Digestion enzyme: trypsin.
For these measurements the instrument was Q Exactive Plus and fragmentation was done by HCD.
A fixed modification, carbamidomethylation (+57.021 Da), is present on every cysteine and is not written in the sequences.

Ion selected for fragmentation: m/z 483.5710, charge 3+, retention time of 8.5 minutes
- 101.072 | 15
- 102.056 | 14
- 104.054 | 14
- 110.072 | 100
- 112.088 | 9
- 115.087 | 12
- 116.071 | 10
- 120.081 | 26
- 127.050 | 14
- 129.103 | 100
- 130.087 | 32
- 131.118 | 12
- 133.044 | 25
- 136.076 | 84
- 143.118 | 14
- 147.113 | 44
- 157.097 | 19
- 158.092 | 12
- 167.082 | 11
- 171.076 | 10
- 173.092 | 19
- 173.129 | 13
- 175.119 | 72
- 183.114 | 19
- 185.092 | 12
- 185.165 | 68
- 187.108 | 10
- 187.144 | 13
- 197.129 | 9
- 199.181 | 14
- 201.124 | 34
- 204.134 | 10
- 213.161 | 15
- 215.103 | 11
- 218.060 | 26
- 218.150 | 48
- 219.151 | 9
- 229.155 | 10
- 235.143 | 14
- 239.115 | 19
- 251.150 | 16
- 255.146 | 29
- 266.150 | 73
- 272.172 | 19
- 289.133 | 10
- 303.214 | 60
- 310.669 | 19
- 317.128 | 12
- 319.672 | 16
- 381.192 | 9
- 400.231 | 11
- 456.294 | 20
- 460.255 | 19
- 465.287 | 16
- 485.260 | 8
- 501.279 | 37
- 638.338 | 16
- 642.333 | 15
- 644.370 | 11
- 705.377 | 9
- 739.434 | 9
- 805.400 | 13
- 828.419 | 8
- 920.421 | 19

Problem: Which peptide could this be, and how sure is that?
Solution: VLCGVDYSHDKR (confidence 0.99)

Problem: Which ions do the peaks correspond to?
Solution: {"175.119": "y1", "303.214": "y2", "642.333": "y5", "805.400": "y6", "920.421": "y7", "213.161": "b2", "158.092": "y1-NH3", "400.231": "y3-H2O", "185.165": "a2", "317.128": "internal CGV", "381.192": "internal HDK", "110.072": "imm(H)", "112.088": "imm(R-NH3)", "133.044": "imm(C(cam))", "136.076": "imm(Y)"}